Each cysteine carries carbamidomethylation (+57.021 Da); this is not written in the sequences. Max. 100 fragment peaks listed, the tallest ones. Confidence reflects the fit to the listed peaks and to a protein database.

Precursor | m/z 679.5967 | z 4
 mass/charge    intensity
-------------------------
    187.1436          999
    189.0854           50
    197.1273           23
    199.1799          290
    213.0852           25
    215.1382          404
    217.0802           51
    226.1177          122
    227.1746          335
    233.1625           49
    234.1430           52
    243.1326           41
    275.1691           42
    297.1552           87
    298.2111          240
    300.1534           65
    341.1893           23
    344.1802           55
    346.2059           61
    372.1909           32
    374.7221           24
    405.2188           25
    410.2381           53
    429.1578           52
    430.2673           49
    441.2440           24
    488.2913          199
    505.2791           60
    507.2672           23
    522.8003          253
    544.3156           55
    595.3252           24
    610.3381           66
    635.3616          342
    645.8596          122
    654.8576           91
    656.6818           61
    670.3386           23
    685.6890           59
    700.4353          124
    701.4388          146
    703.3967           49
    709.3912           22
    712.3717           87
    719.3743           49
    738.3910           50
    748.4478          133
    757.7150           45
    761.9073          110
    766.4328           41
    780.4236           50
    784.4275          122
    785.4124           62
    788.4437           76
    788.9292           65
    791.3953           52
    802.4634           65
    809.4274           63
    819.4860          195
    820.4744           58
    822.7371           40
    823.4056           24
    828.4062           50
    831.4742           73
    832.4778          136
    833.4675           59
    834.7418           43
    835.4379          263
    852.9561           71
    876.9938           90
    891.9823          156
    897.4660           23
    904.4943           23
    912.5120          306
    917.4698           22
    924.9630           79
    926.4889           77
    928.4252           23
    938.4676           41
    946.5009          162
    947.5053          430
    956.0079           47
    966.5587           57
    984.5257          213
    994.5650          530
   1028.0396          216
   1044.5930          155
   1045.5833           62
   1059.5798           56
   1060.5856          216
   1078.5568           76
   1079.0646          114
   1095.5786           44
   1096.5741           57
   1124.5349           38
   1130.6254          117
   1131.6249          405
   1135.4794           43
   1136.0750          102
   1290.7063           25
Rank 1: TLETDTSGQLFVDRLTEAGHNLAAR, probability 99%
Elemental formula: C115H187N35O41
Calculated mass: 2714.3624 Da
Mass error: -1.7 ppm
Explained intensity: 37%
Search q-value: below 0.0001
Neutral mass: 2714.358 Da
Order taken from the database: T1-L2, R14-T16, L22-R25
Peak annotations: a2 (187.1436) | y17-NH3++ (947.5053) | b2 (215.1382) | y15++ (835.4379) | y19++ (1028.0396) | y18++ (984.5257) | y16++ (891.9823) | y12-H2O++ (645.8596) | y20++ iso1 (1079.0646) | y14++ (761.9073) | y21++ (1136.0750) | y12++ (654.8576) | y13++ (712.3717) | y20++ (1078.5568) | y8 (809.4274) | y18+++ (656.6818) | y19+++ (685.6890) | b3 (344.1802) | y5 (544.3156) | y22+++ (791.3953) | y7 (738.3910) | y20+++ (719.3743) | y4 (430.2673) | y17++ (956.0079) | y21+++ (757.7150) | y9 (938.4676) | y12-H2O (1290.7063) | y8++ (405.2188) | y6++ (341.1893) | b2-H2O (197.1273)
Probably mixed in: TLANDRIPLPQAIFGAGRK, charge 3, m/z 680.06; its peaks: y5 (488.2913) | y6 (635.3616) | b7 (784.4275) | b9 (994.5650) | y10 (1044.5930)

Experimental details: This one is from Pseudomonas aeruginosa PAO1. The sample: strain: PAO1; material: cell lysate; medium: iron-starvation medium. The proteins underwent trypsin digestion. Recorded on Q Exactive.